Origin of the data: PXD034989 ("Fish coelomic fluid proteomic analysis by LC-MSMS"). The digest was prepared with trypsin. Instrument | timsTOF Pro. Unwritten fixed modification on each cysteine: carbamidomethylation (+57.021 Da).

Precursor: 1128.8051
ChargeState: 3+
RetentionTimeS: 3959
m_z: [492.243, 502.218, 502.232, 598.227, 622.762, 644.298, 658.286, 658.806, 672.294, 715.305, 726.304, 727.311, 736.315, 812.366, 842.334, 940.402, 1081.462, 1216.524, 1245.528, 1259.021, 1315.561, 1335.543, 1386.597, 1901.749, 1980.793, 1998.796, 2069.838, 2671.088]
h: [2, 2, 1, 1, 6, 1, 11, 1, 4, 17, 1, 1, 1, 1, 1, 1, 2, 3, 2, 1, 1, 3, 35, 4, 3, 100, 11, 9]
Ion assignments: {"492.243": "int PPPAE", "598.227": "b_6-H2O", "715.305": "b_7", "726.304": "y_6", "812.366": "b_8", "940.402": "y_8", "1081.462": "b_11", "1315.561": "b_13", "1335.543": "y_24 2+", "1386.597": "b_14", "1901.749": "y_16", "1980.793": "y_17-H2O", "1998.796": "y_17", "2069.838": "y_18"}
Best candidate: VPSCGDVPGPDYAAPPPAEEDCYVDDGTDYR, 90%
Modifications: only the fixed ones | Molecular formula: C144H206N36O55S2 | Intensity explained: 80% | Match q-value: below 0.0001 | Protein match: Plasminogen (LOC115174819, A0A673Z8P0) | Protein positions: 364-394 | Order not fixed by the main ion series: V1-V7, G9-D11, Y12-A13, P16-Y23, V24-D25, D26-R31